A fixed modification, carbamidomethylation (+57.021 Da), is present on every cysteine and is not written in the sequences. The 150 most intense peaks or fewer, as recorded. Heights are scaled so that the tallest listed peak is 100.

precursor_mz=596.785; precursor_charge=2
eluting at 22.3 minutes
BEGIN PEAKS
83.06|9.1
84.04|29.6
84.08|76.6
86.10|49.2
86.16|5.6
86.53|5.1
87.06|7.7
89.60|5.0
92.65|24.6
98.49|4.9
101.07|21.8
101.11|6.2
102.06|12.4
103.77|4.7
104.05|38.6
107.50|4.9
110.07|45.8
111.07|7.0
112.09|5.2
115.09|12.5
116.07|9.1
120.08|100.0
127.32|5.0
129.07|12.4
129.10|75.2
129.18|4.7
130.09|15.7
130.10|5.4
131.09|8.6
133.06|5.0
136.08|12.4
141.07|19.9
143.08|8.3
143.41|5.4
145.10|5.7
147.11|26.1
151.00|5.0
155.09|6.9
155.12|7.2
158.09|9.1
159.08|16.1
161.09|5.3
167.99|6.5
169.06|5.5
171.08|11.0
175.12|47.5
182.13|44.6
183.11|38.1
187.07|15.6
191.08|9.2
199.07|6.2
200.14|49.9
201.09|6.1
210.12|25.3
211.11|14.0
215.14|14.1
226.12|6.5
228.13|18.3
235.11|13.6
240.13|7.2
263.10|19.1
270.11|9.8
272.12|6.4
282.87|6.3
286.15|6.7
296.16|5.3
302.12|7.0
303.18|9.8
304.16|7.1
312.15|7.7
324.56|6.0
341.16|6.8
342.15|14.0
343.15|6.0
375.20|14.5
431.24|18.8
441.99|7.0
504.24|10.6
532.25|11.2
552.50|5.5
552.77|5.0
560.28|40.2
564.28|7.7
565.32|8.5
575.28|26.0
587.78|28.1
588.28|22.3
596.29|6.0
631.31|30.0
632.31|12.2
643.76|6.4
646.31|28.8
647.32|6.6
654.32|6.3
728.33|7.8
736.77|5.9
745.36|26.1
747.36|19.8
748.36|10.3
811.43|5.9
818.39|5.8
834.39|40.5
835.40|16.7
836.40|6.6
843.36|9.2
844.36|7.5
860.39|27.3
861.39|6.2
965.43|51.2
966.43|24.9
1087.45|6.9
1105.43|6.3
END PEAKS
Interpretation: QVMSTAAEAER [99%]
Modifications: none | Matched intensity: 35% | Bonds covered: 9 of 10 | Organism: Sparus aurata | Order not shown by the fragments: Q1-V2
What each peak is: 175.12 y1, 304.16 y2, 375.20 y3, 504.24 y4, 575.28 y5, 646.31 y6, 747.36 y7, 834.39 y8, 965.43 y9, 228.13 b2, 158.09 y1-NH3, 286.15 y2-H2O, 210.12 b2-H2O, 211.11 b2-NH3, 341.16 b3-H2O, 342.15 b3-NH3, 101.07 a1, 200.14 a2, 587.78 precursor-H2O++, 272.12 int AAE, 84.04 E-H2O immonium, 102.06 E immonium, 104.05 M immonium, 112.09 R-NH3 immonium, 343.15 b3-NH3 isotope, 588.28 precursor-H2O++ isotope, 647.32 y6 isotope, 748.36 y7 isotope, 835.40 y8 isotope, 836.40 y8 2nd isotope, 966.43 y9 isotope
Further peaks fit a co-eluting peptide: ADFDNAEQQR, charge 2, m/z 597.26; its peaks: 187.07 b2, 303.18 y2, 431.24 y3, 560.28 y4, 631.31 y5, 745.36 y6, 860.39 y7

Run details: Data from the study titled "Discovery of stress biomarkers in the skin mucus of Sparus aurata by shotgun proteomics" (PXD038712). Species sampled: Sparus aurata. Conditions of this sample: material: skin mucus; treatment: hypoxia. Peptides were produced with trypsin as the protease. The data come from Q Exactive.